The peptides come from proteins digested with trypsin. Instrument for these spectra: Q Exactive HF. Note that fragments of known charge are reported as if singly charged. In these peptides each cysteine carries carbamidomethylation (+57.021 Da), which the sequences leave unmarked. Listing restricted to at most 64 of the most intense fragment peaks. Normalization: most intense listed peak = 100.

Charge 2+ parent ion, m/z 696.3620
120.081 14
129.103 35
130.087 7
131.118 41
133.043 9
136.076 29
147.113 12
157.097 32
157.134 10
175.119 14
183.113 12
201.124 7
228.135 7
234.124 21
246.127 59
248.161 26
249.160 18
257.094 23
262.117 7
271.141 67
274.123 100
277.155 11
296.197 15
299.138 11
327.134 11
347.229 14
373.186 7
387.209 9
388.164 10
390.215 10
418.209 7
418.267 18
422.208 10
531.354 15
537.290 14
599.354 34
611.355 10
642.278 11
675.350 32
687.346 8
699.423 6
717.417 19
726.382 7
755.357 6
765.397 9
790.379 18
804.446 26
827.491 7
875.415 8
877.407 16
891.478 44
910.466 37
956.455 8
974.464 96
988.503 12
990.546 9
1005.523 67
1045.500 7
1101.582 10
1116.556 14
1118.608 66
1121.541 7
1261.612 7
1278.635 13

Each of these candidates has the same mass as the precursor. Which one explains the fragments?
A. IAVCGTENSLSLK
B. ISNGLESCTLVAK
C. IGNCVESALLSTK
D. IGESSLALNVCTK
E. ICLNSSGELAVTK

Candidate E, ICLNSSGELAVTK.

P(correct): 99%
Identified fragments:
y1-H2O	129.103
y1-NH3	130.087
immonium C(cam)	133.043
y1	147.113
internal VT-H2O	183.113
internal VT	201.124
internal LN	228.135
a2	246.127
y2	248.161
b2	274.123
y3	347.229
b3	387.209
internal CLN	388.164
y4	418.267
y5	531.354
y7	717.417
y8	804.446
y9	891.478
b9-H2O	956.455
b9	974.464
y10-NH3	988.503
y10	1005.523
b10	1045.500
y11-NH3	1101.582
y11	1118.608
y12-NH3	1261.612
y12	1278.635